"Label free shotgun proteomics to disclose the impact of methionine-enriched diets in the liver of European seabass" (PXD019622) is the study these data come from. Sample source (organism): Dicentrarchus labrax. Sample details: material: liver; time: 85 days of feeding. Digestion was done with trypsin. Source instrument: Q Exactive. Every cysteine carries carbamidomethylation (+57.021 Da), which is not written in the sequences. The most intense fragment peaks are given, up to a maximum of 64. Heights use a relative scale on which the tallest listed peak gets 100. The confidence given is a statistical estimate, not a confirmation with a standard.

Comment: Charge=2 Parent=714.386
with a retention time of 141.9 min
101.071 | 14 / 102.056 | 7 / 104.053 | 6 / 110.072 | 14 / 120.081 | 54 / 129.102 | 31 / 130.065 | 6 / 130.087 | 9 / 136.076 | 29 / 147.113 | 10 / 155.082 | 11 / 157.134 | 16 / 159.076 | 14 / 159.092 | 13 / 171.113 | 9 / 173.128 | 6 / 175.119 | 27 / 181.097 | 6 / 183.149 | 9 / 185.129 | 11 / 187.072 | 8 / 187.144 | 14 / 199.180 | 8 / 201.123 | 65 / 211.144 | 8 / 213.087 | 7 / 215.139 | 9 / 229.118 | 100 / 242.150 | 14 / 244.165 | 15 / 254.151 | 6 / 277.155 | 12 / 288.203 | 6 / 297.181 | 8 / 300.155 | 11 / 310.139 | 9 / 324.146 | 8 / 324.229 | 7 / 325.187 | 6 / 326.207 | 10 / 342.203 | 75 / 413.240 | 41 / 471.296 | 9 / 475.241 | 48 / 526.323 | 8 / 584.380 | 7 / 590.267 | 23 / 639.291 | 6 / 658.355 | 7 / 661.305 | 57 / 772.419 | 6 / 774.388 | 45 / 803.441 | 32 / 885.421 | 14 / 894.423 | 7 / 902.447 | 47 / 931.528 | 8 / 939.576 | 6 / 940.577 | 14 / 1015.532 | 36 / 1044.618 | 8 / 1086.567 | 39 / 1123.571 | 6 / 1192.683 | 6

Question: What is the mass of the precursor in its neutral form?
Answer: By the relation M = (m/z − 1.00728) × 2, M is 1426.757 Da.

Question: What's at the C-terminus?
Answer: Arginine, i.e. R.

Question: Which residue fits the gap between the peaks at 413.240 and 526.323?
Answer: With a residue mass of 113.084, leucine or isoleucine (L/I) matches the gap of 113.083.

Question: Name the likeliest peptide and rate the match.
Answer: DLLALQLADWNR - 99%

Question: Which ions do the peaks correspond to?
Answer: 175.119 y1 +R; 475.241 y3 +WN; 590.267 y4 +D; 661.305 y5 +A; 774.388 y6 +L; 902.447 y7 +Q; 1015.532 y8 +L; 1086.567 y9 +A; 229.118 b2 +DL; 342.203 b3 +L; 413.240 b4 +A; 526.323 b5 +L; 885.421 y7-NH3; 201.123 a2; 157.134 internal LA-CO; 159.076 internal AD-CO; 185.129 internal LA; 187.072 internal AD; 242.150 internal LQ; 300.155 internal LAD; 101.071 imm Q; 159.092 imm W

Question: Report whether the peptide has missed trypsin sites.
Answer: No.

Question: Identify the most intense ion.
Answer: m/z 229.118 is due to b2, that is, the first 2 residues (DL), charge 1+.

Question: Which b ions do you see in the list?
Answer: b2, b3, b4 and b5.

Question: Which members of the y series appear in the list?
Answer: y1, y3, y4, y5, y6, y7, y8 and y9.